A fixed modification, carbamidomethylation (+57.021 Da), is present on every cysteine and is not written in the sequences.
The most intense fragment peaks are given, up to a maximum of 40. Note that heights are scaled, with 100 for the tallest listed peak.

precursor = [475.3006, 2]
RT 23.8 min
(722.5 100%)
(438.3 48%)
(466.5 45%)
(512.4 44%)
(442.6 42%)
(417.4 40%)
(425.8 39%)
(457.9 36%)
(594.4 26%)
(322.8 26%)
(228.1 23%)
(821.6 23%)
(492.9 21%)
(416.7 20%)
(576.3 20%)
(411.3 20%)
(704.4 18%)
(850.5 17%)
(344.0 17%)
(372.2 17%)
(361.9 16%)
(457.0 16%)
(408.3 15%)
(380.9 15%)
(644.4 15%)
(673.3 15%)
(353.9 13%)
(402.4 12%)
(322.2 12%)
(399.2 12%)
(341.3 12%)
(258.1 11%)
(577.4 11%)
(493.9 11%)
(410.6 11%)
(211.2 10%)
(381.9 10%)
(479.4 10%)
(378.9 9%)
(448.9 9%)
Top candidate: VQKRPPPK (99%)
Mods: none
Elemental formula: C43H76N14O10
Intensity explained: 43%
Bonds covered: 6 of 7
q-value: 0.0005
Order not fixed by the main ion series: none
Assigned peaks: 341.3 is y3, 438.3 is y4, 594.4 is y5, 722.5 is y6, 361.9 is y6++, 850.5 is y7, 425.8 is y7++, 228.1 is b2, 512.4 is b4, 402.4 is b7++, 466.5 is precursor-H2O++

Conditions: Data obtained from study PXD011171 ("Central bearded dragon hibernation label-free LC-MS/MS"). Material from Pogona vitticeps was analysed. Protein cleavage by trypsin. Analysis was carried out on Orbitrap Fusion Lumos. MS2 resolution: low (0.5 m/z tolerance).